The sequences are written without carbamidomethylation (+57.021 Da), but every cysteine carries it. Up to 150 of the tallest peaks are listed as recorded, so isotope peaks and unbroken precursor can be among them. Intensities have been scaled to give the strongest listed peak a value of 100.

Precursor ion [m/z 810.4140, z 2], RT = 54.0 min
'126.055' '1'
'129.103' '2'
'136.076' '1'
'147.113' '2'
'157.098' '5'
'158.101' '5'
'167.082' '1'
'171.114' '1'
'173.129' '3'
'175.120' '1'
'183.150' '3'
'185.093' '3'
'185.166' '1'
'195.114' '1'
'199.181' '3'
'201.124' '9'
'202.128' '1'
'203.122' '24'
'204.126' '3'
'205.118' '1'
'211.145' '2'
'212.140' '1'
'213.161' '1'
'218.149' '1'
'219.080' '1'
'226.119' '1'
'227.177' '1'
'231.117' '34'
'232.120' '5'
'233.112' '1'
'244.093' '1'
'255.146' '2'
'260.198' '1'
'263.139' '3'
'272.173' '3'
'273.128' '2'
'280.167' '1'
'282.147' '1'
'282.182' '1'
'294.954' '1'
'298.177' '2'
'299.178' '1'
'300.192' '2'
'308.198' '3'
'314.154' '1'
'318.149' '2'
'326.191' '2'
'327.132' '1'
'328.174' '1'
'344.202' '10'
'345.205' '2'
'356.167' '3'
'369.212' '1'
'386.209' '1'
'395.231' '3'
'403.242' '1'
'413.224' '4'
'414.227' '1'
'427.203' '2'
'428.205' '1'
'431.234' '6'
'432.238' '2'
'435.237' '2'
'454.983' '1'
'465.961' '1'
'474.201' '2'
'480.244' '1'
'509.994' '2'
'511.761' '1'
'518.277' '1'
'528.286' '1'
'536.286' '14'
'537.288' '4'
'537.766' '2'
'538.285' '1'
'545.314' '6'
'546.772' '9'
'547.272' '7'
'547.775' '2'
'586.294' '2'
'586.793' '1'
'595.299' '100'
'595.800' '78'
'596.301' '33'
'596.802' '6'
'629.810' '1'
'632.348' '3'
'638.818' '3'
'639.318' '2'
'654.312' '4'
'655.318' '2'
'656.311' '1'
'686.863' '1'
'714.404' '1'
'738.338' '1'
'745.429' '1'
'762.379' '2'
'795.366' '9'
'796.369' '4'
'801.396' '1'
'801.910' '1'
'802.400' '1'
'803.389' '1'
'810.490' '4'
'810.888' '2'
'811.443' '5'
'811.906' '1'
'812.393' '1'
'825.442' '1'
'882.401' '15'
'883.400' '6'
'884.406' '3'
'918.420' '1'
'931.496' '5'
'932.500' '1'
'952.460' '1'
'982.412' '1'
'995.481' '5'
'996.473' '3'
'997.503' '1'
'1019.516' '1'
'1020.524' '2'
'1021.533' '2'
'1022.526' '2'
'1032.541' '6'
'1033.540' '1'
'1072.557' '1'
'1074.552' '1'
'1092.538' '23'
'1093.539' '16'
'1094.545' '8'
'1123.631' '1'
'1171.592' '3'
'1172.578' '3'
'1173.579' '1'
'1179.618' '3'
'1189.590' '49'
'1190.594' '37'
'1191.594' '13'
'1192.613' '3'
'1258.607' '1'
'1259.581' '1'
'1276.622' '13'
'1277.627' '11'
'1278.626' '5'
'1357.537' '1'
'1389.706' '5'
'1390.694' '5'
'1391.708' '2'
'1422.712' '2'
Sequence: MVLSPPLSGSDTYPR (near certain)
Modified residues: none | Chemical formula: C71H114N18O23S | Share of listed intensity explained: 83% | Cleavages seen: 12 of 14 | Source protein: Serine/threonine-protein kinase PAK 5 (PAK5, Q9P286) | Observed mass: 1618.813 Da
Matched peaks: 136.076 Imm-Y, 157.098 SP-28 internal, 167.082 SP-18 internal, 173.129 LS-28 internal, 175.120 y1, 183.150 PL-28 internal, 185.093 SP internal, 185.166 VL-28 internal, 195.114 PP internal, 201.124 LS internal, 202.128 LS internal 13C, 203.122 a2, 204.126 a2 13C, 211.145 PL internal, 213.161 VL internal, 231.117 b2, 232.120 b2 13C, 255.146 y2-17, 272.173 y2, 280.167 LSP-18 internal, 282.147 SPP internal, 282.182 VLS-18 internal, 298.177 LSP internal, 299.178 LSP internal 13C, 300.192 VLS internal, 308.198 PPL internal, 326.191 b3-18, 344.202 b3, 345.205 b3 13C, 395.231 LSPP internal, 403.242 a4, 413.224 b4-18, 414.227 b4-18 13C, 431.234 b4, 432.238 b4 13C, 435.237 y3, 518.277 y4-18, 528.286 b5, 536.286 y4, 537.288 y4 13C, 537.766 y10-18^2, 546.772 y10^2, 547.272 y10^2 13C, 547.775 y10^2 13C2, 586.294 y11-18^2, 586.793 y11-18^2 13C, 595.299 y11^2, 595.800 y11^2 13C, 596.301 y11^2 13C2, 596.802 y11^2 13C3, 629.810 y12-18^2, 638.818 y12^2, 639.318 y12^2 13C, 738.338 y6, 795.366 y7, 796.369 y7 13C, 882.401 y8, 883.400 y8 13C, 884.406 y8 13C2, 995.481 y9, 1092.538 y10, 1093.539 y10 13C, 1094.545 y10 13C2, 1189.590 y11, 1190.594 y11 13C, 1191.594 y11 13C2, 1258.607 y12-18, 1276.622 y12, 1277.627 y12 13C, 1278.626 y12 13C2, 1389.706 y13

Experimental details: Material from Homo sapiens was analysed. The spectra were recorded with HCD fragmentation.